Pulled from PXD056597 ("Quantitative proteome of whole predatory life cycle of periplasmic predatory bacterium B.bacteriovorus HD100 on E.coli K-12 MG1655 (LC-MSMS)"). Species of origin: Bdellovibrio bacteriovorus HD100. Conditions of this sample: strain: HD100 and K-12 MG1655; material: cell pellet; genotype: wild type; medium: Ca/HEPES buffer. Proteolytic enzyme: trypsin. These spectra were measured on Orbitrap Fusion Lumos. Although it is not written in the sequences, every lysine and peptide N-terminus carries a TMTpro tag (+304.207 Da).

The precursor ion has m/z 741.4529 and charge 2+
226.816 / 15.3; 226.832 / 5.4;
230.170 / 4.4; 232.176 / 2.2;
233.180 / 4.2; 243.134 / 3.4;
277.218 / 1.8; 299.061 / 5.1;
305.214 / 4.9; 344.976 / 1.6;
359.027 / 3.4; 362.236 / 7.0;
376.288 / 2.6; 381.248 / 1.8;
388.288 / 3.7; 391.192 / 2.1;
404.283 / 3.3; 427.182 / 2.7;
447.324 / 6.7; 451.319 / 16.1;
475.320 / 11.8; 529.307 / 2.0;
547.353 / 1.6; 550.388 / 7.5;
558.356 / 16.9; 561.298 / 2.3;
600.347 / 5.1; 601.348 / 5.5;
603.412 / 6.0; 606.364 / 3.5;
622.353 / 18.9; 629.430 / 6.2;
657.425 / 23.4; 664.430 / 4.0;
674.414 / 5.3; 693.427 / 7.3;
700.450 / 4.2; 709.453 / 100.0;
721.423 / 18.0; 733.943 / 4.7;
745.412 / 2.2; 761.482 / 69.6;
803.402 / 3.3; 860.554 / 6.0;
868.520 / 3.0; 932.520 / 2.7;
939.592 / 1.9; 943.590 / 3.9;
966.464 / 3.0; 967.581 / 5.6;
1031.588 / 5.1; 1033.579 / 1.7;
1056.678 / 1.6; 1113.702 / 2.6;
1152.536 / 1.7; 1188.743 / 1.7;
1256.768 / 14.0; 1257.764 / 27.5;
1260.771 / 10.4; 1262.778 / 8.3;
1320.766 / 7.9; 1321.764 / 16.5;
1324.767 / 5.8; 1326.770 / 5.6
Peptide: GLM[Oxidation]VPNVK
Confidence: confident
Mods: oxidation on M3 | Molecular formula: C54[13C]14H118N12[15N]4O17S | Calculated monoisotopic mass: 1480.8933 Da | Mass error: -1.4 ppm | Matched intensity: 60% | Protein match: Dihydrolipoyllysine-residue succinyltransferase component of 2-oxoglutarate dehydrogenase complex (sucB, Q6MJP1) | Residues: 292-299 | Order taken from the database: none
Ions assigned:
226.816 / 15.3 (unassigned); 226.832 / 5.4 (unassigned);
230.170 / 4.4 (unassigned); 232.176 / 2.2 (unassigned);
233.180 / 4.2 (unassigned); 243.134 / 3.4 (unassigned);
277.218 / 1.8 (unassigned); 299.061 / 5.1 (unassigned);
305.214 / 4.9 (tag ion); 344.976 / 1.6 (unassigned);
359.027 / 3.4 (unassigned); 362.236 / 7.0 (b1);
376.288 / 2.6 (unassigned); 381.248 / 1.8 (y4^2);
388.288 / 3.7 (unassigned); 391.192 / 2.1 (unassigned);
404.283 / 3.3 (unassigned); 427.182 / 2.7 (unassigned);
447.324 / 6.7 (a2); 451.319 / 16.1 (y1);
475.320 / 11.8 (b2); 529.307 / 2.0 (unassigned);
547.353 / 1.6 (unassigned); 550.388 / 7.5 (y2);
558.356 / 16.9 (b3-64); 561.298 / 2.3 (unassigned);
600.347 / 5.1 (unassigned); 601.348 / 5.5 (unassigned);
603.412 / 6.0 (unassigned); 606.364 / 3.5 (unassigned);
622.353 / 18.9 (b3); 629.430 / 6.2 (unassigned);
657.425 / 23.4 (b4-64); 664.430 / 4.0 (y3);
674.414 / 5.3 (unassigned); 693.427 / 7.3 (a4);
700.450 / 4.2 (unassigned); 709.453 / 100.0 (p-64^2);
721.423 / 18.0 (b4); 733.943 / 4.7 (unassigned);
745.412 / 2.2 (unassigned); 761.482 / 69.6 (y4);
803.402 / 3.3 (unassigned); 860.554 / 6.0 (y5);
868.520 / 3.0 (b6-64); 932.520 / 2.7 (b6);
939.592 / 1.9 (unassigned); 943.590 / 3.9 (y6-64);
966.464 / 3.0 (unassigned); 967.581 / 5.6 (unassigned);
1031.588 / 5.1 (b7); 1033.579 / 1.7 (unassigned);
1056.678 / 1.6 (y7-64); 1113.702 / 2.6 (unassigned);
1152.536 / 1.7 (unassigned); 1188.743 / 1.7 (unassigned);
1256.768 / 14.0 (unassigned); 1257.764 / 27.5 (unassigned);
1260.771 / 10.4 (unassigned); 1262.778 / 8.3 (unassigned);
1320.766 / 7.9 (unassigned); 1321.764 / 16.5 (unassigned);
1324.767 / 5.8 (unassigned); 1326.770 / 5.6 (unassigned)